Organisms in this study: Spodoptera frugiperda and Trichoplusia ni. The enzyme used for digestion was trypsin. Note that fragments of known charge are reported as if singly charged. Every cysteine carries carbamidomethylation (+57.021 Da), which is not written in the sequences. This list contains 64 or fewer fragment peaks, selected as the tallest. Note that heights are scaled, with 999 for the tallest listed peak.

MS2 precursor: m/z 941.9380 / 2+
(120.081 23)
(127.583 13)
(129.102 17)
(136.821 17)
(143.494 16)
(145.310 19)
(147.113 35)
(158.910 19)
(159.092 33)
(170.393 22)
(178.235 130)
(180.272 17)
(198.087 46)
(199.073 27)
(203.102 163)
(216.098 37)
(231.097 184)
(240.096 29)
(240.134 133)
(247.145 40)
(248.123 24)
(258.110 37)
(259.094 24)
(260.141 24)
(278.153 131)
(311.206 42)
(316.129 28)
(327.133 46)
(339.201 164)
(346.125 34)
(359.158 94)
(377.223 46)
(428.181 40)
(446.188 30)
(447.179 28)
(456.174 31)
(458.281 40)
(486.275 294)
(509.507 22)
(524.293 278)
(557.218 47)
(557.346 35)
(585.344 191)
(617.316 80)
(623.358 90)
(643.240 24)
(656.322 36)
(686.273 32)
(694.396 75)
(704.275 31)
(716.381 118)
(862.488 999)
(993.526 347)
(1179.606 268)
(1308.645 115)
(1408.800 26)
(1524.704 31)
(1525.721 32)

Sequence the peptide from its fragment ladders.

With m/z 941.9380 and charge 2+, the precursor has a neutral mass of 1881.861 Da.

y ladder, starting at 19.018 for water plus a proton, read from the C-terminus:
y1 147.113: +128.095 = K
y2 278.153: +131.040 = M
y3 377.223: +99.070 = V
y4 524.293: +147.070 = F
y5 623.358: +99.065 = V
y6 694.396: +71.038 = A
y8 862.488: +168.092 = maybe A + P; order not shown
y9 993.526: +131.038 = M
y10 1179.606: +186.080 = W
y11 1308.645: +129.039 = E
Gap between the last y ion and the whole peptide (MH+): 574.22 = an unresolved gap

In the b series, reading runs from the N-terminus and begins at a proton (1.007):
b2 231.097: +230.090 = maybe E + T, or M + V; order not shown
b3 359.158: +128.061 = Q
b4 446.188: +87.030 = S
b6 704.275: +258.087 = possibly E + E

b 446.188 plus y 1308.645 differs from the neutral mass plus two protons by 129.04 = E

Combined: [gap 230.090]QSEEWM[gap 168.092]AVFVMK. These steps give only the mass of each gap.

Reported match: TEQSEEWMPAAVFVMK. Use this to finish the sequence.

230.090 Da is TE, whose residues add up to 230.090.
168.092 Da is PA, whose residues add up to 168.090.
Whole peptide: calculated 1881.864 Da, measured 1881.861.

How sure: 99%
Ions assigned: 147.11 [y1], 278.15 [y2], 377.22 [y3], 524.29 [y4], 623.36 [y5], 694.40 [y6], 862.49 [y8], 993.53 [y9], 1179.61 [y10], 1308.65 [y11], 231.10 [b2], 359.16 [b3], 446.19 [b4], 704.28 [b6], 129.10 [y1-H2O], 260.14 [y2-H2O], 428.18 [b4-H2O], 557.22 [b5-H2O], 203.10 [a2], 198.09 [internal-QS-H2O], 216.10 [internal-QS], 240.10 [internal-EQ-H2O], 240.13 [internal-PAA], 247.15 [internal-VF], 258.11 [internal-EQ], 259.09 [internal-EE], 316.13 [internal-EW], 339.20 [internal-PAAV], 346.13 [internal-SEE], 486.28 [internal-PAAVF], 585.34 [internal-PAAVFV], 120.08 [F immonium], 159.09 [W immonium]